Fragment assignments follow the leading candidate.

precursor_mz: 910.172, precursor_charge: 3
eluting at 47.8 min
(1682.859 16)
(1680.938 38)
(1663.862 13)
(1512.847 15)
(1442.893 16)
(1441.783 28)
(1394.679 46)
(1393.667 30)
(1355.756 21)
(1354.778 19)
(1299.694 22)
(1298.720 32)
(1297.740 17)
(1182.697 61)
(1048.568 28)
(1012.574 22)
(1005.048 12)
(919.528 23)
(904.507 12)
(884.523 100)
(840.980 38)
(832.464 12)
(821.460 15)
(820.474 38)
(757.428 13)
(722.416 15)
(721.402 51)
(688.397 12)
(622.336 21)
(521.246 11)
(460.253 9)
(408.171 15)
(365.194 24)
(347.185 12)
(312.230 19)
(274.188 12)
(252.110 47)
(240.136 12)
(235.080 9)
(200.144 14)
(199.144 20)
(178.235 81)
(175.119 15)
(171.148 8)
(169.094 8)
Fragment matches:
y1	175.119
y6	688.397
y8	884.523
y11	1182.697
y12	1297.740
y13	1354.778
y14	1441.783
y15	1512.847
y17	1680.938
y17^2	840.980
b2	252.110
b3	365.194
b6	622.336
b7	721.402
b8	820.474
b9	919.528
b10	1048.568
y17-17^2	832.464
b2-17	235.080
b3-18	347.185
precursor-17^3	904.507
internal VV-28	171.148
internal VV	199.144
internal PAA	240.136
internal LVV	312.230
Matches:
1. HNIGSLVVVEPAASGN[Deamidated]GLKPVGILTER, 90%
PTMs: deamidation on N16
Molecular formula: C120H202N34O38
Theoretical neutral mass: 2727.4919 Da
Protein: Uncharacterized protein (I4F81_000665, A0ACC3BKN2)
Residues: 131-157

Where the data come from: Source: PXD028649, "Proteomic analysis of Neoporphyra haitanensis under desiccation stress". In terms of species, the sample is from Pyropia haitanensis. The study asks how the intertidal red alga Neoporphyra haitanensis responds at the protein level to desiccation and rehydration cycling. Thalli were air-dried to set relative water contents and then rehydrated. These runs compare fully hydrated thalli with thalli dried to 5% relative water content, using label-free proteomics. Sample conditions: material: thalli; treatment: desiccation to 5% relative water content. Proteins were proteolysed with trypsin. Instrument and fragmentation method: Orbitrap Fusion Lumos, HCD.